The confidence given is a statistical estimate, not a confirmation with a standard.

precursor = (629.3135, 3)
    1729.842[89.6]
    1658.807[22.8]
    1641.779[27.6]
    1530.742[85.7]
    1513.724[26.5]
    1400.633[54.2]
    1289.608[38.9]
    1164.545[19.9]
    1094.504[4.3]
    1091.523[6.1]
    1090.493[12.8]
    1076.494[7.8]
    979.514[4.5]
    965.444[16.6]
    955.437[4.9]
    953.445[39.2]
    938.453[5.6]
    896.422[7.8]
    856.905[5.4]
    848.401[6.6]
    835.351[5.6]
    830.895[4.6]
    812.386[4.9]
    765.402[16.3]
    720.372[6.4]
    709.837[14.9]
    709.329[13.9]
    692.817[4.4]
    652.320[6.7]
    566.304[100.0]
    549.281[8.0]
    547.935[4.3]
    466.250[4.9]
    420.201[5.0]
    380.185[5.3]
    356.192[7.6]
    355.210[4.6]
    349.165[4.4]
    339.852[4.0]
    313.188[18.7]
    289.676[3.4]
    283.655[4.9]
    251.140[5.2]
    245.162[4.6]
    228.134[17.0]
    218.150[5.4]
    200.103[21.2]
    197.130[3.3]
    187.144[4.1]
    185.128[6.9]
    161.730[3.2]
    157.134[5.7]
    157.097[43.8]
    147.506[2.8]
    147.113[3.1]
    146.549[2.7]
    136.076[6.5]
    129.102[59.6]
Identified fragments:
m/z 147.113: y1
m/z 218.150: y2
m/z 355.210: y3
m/z 566.304: y5
m/z 283.655: y5(2+)
m/z 420.201: y8(2+)
m/z 896.422: y9
m/z 953.445: y10
m/z 1090.493: y11
m/z 1289.608: y13
m/z 709.329: y14(2+)
m/z 1530.742: y15
m/z 1658.807: y16
m/z 1729.842: y17
m/z 157.097: b1
m/z 228.134: b2
m/z 356.192: b3
m/z 549.281: y5-NH3
m/z 1641.779: y16-NH3
m/z 856.905: y17-NH3(2+)
m/z 1513.724: b15-H2O
m/z 129.102: a1
m/z 200.103: int AQ
m/z 313.188: int AQL
m/z 349.165: int PNH
m/z 709.837: y14(2+) M+1
Ranked matches:
#1 [+43.0058]-LAQLQAQHGGTGDPNHAK - 0.80

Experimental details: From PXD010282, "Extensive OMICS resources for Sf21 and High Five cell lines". Species listed for the study: Spodoptera frugiperda and Trichoplusia ni. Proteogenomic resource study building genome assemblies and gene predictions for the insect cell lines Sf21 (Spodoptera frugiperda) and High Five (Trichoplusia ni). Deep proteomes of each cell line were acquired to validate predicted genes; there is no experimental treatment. Experimental condition: strain: High Five; material: cells; extract: tryptic peptides, high pH reversed-phase prefractionated; method: MaxQuant Andromeda peak list, HCD FTMS. enzyme=trypsin. Processing: isotope clusters collapsed and converted to charge 1; other peaks left as measured.